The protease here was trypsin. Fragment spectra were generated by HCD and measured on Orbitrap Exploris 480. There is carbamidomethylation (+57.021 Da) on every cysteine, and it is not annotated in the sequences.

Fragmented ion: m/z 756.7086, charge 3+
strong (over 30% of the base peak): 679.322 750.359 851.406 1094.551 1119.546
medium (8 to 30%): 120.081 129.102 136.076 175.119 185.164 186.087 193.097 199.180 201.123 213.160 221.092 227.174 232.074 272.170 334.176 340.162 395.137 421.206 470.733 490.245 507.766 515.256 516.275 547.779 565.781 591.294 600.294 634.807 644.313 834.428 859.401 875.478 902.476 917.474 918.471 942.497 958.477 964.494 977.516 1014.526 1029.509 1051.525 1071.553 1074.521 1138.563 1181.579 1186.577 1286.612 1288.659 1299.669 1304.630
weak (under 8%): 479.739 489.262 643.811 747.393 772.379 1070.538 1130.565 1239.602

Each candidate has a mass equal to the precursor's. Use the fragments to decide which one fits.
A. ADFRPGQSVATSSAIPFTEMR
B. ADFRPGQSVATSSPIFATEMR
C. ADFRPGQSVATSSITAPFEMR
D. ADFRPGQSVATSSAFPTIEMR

Option: C; peptide: ADFRPGQSVATSSITAPFEMR.

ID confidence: very high, 99%
Fragment ions:
175.12 y1
679.32 y5
340.16 y5^2
750.36 y6
851.41 y7
964.49 y8
1051.53 y9
1138.56 y10
1239.60 y11
490.25 b4
644.31 b6
772.38 b7
859.40 b8
958.48 b9
479.74 b9^2
1029.51 b10
515.26 b10^2
1130.57 b11
565.78 b11^2
1304.63 b13
917.47 b18^2
421.21 b8-18^2
470.73 b9-18^2
600.29 b12-18^2
1286.61 b13-18
643.81 b13-18^2
186.09 int. GQ
201.12 int. SI
120.08 F immonium